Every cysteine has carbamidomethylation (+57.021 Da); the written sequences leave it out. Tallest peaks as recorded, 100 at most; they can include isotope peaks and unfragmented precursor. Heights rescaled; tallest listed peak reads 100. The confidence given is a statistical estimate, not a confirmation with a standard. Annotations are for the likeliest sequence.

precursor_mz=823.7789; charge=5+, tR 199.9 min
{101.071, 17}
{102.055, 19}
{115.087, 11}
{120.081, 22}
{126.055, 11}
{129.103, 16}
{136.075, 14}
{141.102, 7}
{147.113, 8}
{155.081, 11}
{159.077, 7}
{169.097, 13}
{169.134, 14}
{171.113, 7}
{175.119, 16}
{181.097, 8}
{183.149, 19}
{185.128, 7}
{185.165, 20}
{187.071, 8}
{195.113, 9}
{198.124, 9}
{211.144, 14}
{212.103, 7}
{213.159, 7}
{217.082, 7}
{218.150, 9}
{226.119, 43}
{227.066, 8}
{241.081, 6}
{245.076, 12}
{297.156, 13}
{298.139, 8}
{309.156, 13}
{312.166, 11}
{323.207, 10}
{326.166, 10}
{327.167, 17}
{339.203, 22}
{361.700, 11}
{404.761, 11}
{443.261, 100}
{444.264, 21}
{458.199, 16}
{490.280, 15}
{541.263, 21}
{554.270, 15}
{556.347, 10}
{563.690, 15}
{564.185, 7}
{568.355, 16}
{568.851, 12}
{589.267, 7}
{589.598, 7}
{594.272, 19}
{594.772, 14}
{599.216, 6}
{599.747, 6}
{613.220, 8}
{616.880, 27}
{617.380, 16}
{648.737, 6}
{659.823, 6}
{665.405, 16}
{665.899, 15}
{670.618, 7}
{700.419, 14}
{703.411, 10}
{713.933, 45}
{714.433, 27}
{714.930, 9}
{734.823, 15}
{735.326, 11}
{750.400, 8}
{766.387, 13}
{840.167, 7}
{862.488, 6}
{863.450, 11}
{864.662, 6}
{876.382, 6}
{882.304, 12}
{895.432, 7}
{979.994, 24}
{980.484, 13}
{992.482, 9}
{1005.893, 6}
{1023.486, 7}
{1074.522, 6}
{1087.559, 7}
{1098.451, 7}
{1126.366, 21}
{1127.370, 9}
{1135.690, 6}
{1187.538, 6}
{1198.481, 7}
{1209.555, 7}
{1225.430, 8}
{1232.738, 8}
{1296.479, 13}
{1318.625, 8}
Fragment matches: {"443.261": "y4", "339.203": "internal-PIQ", "120.081": "imm(F)", "444.264": "y4 isotope", "1126.366": "b10", "541.263": "internal-PQTVD", "102.055": "imm(E)", "327.167": "internal-PQT", "101.071": "imm(Q)", "129.103": "y1-H2O", "563.690": "b10++", "136.075": "imm(Y)", "1296.479": "b12", "297.156": "internal-PQA", "309.156": "internal-PQT-H2O", "882.304": "b8", "863.450": "y7", "556.347": "y5", "703.411": "y6", "992.482": "y8", "1127.370": "b10 isotope", "218.150": "y2", "1225.430": "b11", "613.220": "b11++", "1318.625": "y11", "147.113": "y1", "1198.481": "b12-H3PO4", "648.737": "b12++", "599.747": "b12-H3PO4++", "659.823": "y11++"}
Ranking:
- ARDS(ph)DGAEEDVALTSYGTPIQPQTVDPTQECFIPQAK, probability 90%
PTMs: phosphorylation on S4; Chemical formula: C172H269N46O67PS; Calculated mass: 4113.8515 Da; Precursor mass error: +1.6 ppm; Source protein: G-protein coupled receptor family C group 5 member D (GPRC5D, Q9NZD1); Location: 299-335; Species: Homo sapiens; Measured neutral mass: 4113.858 Da; Stretches of unproven order: A1-E8, E9-D10, L13-D26, P27-Q29, P34-Q35

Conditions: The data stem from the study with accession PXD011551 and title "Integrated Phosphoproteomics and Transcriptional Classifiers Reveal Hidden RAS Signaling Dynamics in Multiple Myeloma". This sample is of Homo sapiens origin. Sample conditions: health: multiple myeloma; strain: MM.1S; extract: phosphopeptide enrichment (Fe3+-IMAC). Enzymatic digestion was performed using trypsin. Fragmentation by HCD; spectra measured on Q Exactive Plus.